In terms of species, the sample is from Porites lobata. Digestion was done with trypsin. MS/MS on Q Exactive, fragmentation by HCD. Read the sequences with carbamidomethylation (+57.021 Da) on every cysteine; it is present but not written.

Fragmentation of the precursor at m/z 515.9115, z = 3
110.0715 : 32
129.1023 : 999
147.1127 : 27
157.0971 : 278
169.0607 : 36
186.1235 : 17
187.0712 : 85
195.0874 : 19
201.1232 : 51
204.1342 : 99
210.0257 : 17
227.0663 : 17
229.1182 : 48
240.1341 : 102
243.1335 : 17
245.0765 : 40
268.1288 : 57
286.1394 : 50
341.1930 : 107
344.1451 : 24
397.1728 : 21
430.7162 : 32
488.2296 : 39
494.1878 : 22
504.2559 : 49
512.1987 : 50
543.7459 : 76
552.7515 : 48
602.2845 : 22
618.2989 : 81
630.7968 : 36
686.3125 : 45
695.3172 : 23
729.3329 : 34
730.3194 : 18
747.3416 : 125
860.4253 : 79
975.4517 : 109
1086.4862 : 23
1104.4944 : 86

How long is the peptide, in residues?
14 amino acid residues.

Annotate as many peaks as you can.
* 110.0715 = imm(H)
* 129.1023 = a2
* 147.1127 = y1
* 157.0971 = b2
* 169.0607 = internal-EG-H2O
* 186.1235 = y2-H2O
* 187.0712 = internal-EG
* 195.0874 = internal-HG
* 201.1232 = internal-VE-CO
* 204.1342 = y2
* 227.0663 = internal-ED-H2O
* 229.1182 = internal-VE
* 243.1335 = internal-LE
* 245.0765 = internal-ED
* 268.1288 = b3-H2O
* 286.1394 = b3
* 341.1930 = y3
* 344.1451 = internal-VED
* 430.7162 = y7^2
* 488.2296 = y8^2
* 504.2559 = y4
* 543.7459 = y9-H2O^2
* 552.7515 = y9^2
* 602.2845 = y10^2
* 618.2989 = y5
* 630.7968 = y11^2
* 695.3172 = y12^2
* 729.3329 = y6-H2O
* 730.3194 = y6-NH3
* 747.3416 = y6
* 860.4253 = y7
* 975.4517 = y8
* 1086.4862 = y9-H2O
* 1104.4944 = y9

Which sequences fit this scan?
- GVEGVEDLENYHGK [confident]

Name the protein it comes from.
Transketolase (PLOB_00019217, A0ABN8REJ6), residues 253 to 266; the same sequence is also encoded elsewhere (other genes: 1).

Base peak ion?
The peak at m/z 129.1023 is the ion a2, which here means the first 2 residues (GV), charge 1+, minus CO.